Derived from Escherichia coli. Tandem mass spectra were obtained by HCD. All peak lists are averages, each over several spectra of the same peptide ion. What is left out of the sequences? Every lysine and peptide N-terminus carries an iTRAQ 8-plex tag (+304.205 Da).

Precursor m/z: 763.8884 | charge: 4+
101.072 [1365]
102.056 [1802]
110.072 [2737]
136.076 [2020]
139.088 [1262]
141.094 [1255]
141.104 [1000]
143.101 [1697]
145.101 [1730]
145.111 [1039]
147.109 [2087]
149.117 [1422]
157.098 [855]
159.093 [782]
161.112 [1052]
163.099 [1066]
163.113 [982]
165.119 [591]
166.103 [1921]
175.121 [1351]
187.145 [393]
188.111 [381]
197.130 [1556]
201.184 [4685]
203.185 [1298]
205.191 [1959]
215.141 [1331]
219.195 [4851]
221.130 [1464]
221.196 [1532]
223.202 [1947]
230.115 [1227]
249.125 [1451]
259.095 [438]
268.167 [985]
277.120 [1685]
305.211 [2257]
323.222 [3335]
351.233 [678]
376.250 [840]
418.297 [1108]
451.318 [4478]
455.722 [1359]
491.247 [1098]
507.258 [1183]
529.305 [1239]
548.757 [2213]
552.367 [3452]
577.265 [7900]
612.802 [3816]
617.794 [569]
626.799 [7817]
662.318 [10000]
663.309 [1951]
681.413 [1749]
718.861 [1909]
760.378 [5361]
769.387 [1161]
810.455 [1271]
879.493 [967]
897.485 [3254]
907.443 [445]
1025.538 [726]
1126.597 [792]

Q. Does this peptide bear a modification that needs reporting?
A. No, none.

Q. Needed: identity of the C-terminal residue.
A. Lysine, K.

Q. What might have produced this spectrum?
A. SHHEDADGVALTFELTQSEETK (confidence 0.99)

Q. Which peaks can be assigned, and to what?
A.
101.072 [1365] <imm(Q)>
102.056 [1802] <imm(E)>
110.072 [2737] <imm(H)>
136.076 [2020] <unknown>
139.088 [1262] <unknown>
141.094 [1255] <unknown>
141.104 [1000] <unknown>
143.101 [1697] <unknown>
145.101 [1730] <unknown>
145.111 [1039] <unknown>
147.109 [2087] <unknown>
149.117 [1422] <unknown>
157.098 [855] <GV internal>
159.093 [782] <unknown>
161.112 [1052] <unknown>
163.099 [1066] <unknown>
163.113 [982] <unknown>
165.119 [591] <unknown>
166.103 [1921] <unknown>
175.121 [1351] <unknown>
187.145 [393] <LT-CO internal>
188.111 [381] <unknown>
197.130 [1556] <LT-H2O internal>
201.184 [4685] <unknown>
203.185 [1298] <unknown>
205.191 [1959] <unknown>
215.141 [1331] <LT internal>
219.195 [4851] <unknown>
221.130 [1464] <TF-CO internal>
221.196 [1532] <unknown>
223.202 [1947] <unknown>
230.115 [1227] <TQ internal>
249.125 [1451] <TF internal>
259.095 [438] <EE internal>
268.167 [985] <unknown>
277.120 [1685] <FE internal>
305.211 [2257] <intact tag>
323.222 [3335] <unknown>
351.233 [678] <unknown>
376.250 [840] <unknown>
418.297 [1108] <unknown>
451.318 [4478] <y1>
455.722 [1359] <b5++>
491.247 [1098] <b6++>
507.258 [1183] <unknown>
529.305 [1239] <b2>
548.757 [2213] <b7++>
552.367 [3452] <y2>
577.265 [7900] <b8++>
612.802 [3816] <unknown>
617.794 [569] <b9-H2O++>
626.799 [7817] <b9++>
662.318 [10000] <b10++>
663.309 [1951] <unknown>
681.413 [1749] <y3>
718.861 [1909] <b11++>
760.378 [5361] <b12-H2O++>
769.387 [1161] <b12++>
810.455 [1271] <y4>
879.493 [967] <unknown>
897.485 [3254] <y5>
907.443 [445] <b14++>
1025.538 [726] <y6>
1126.597 [792] <y7>

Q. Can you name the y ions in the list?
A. y1, y2, y3, y4, y5, y6 and y7.

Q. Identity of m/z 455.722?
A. That's b5++ at m/z 455.722, in other words the first 5 residues (SHHED), charge 2+.

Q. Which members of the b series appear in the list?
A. b2, b5, b6, b7, b8, b9, b10, b11, b12 and b14.

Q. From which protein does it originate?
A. Putative glucose-6-phosphate 1-epimerase (yeaD, P39173), residues 107 to 128.